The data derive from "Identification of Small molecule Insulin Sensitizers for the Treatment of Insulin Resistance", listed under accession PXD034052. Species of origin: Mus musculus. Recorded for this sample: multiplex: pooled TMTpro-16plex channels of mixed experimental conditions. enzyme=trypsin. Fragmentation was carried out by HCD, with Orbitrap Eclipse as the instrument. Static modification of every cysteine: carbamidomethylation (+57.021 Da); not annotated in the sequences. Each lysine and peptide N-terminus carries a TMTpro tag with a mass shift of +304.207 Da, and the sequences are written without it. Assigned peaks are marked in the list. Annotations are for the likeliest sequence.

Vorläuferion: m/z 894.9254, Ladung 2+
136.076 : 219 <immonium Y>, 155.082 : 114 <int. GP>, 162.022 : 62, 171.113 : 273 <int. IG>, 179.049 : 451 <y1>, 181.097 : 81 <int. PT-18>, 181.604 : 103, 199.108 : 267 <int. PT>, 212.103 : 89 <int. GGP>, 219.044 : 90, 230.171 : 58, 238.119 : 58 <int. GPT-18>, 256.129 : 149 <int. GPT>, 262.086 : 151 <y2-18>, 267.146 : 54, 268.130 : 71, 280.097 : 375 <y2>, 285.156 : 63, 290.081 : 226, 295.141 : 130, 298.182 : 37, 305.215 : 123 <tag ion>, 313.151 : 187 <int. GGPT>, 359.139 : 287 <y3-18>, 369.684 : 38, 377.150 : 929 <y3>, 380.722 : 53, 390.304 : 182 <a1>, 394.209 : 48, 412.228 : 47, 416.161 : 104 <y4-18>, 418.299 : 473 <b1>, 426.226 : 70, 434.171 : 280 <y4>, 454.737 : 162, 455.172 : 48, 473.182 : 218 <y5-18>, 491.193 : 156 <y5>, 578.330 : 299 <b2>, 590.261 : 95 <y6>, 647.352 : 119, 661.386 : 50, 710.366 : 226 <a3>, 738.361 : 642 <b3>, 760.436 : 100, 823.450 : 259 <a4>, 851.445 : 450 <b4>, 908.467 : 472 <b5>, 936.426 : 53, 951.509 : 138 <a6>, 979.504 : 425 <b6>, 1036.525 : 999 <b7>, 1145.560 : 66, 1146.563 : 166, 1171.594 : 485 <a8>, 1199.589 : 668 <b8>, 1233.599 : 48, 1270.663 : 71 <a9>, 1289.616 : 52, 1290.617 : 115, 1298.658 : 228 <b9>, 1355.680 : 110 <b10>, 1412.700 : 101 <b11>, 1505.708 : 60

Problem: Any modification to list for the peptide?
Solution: No modifications to list.

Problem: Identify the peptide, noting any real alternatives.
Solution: ICCIGAGYVGGPTC
Conf.: 0.99

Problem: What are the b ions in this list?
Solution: b1, b2, b3, b4, b5, b6, b7, b8, b9, b10 and b11.

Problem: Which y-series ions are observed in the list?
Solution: y1, y2, y3, y4, y5 and y6.

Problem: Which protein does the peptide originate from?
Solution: UDP-glucose 6-dehydrogenase (Ugdh, O70475), residues 7 to 20.